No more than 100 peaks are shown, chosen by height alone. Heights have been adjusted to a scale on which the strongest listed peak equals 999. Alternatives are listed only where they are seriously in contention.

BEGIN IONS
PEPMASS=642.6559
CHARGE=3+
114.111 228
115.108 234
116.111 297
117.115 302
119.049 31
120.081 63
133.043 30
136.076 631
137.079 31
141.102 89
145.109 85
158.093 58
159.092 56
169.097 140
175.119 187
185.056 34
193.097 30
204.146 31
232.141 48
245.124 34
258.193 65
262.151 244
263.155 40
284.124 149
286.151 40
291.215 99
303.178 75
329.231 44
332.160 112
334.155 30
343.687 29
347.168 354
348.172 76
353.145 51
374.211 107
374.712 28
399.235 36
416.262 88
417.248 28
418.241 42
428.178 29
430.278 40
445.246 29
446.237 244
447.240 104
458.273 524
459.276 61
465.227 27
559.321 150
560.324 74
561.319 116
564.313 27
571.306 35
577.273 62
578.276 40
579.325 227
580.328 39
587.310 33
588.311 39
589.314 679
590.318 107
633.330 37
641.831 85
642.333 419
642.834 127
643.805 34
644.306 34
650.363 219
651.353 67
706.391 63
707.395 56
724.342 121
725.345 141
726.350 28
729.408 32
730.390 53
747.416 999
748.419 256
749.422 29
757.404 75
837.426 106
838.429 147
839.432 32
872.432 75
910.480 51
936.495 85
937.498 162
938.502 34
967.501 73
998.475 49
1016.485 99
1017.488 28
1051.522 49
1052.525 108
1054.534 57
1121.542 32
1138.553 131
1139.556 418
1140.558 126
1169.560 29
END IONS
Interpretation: [iTRAQ4plex]-LAEMPADSGYPAYLGAR
Est. probability: 0.99
Intensity explained: 60% | Bonds covered: 14 of 16 | Neutral mass: 1924.946 Da | Residues whose order the peaks leave open: P5-A6, G15-A16
Peak labels: {"114.111": "tag reporter", "115.108": "tag reporter", "116.111": "tag reporter", "117.115": "tag reporter", "136.076": "imm(Y)", "137.079": "imm(Y) M+1", "141.102": "internal-PA-CO", "145.109": "cleaved tag", "158.093": "y1-NH3", "169.097": "internal-PA", "175.119": "y1", "258.193": "b1", "284.124": "internal-PAD", "286.151": "y3-NH3", "303.178": "y3", "329.231": "b2", "332.160": "internal-YPA", "374.211": "y7++", "374.712": "y7++ M+1", "399.235": "y4-NH3", "416.262": "y4", "428.178": "internal-PADSG", "430.278": "a3", "445.246": "internal-PAYL", "458.273": "b3", "459.276": "b3 M+1", "561.319": "a4", "571.306": "b4-H2O", "579.325": "y5", "580.328": "y5 M+1", "589.314": "b4", "590.318": "b4 M+1", "633.330": "y6-NH3", "650.363": "y6", "729.408": "a6", "730.390": "y7-NH3", "747.416": "y7", "748.419": "y7 M+1", "749.422": "y7 M+2", "757.404": "b6", "872.432": "b7", "910.480": "y8", "967.501": "y9", "998.475": "b9-H2O", "1016.485": "b9", "1017.488": "b9 M+1", "1054.534": "y10", "1169.560": "y11"}

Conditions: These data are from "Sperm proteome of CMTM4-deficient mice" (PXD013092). This sample is of Mus musculus origin. Sample details: material: sperm; itraq mix: Cmtm4 knockout and wild type. enzyme=trypsin. The experiment used Q Exactive as its mass spectrometer.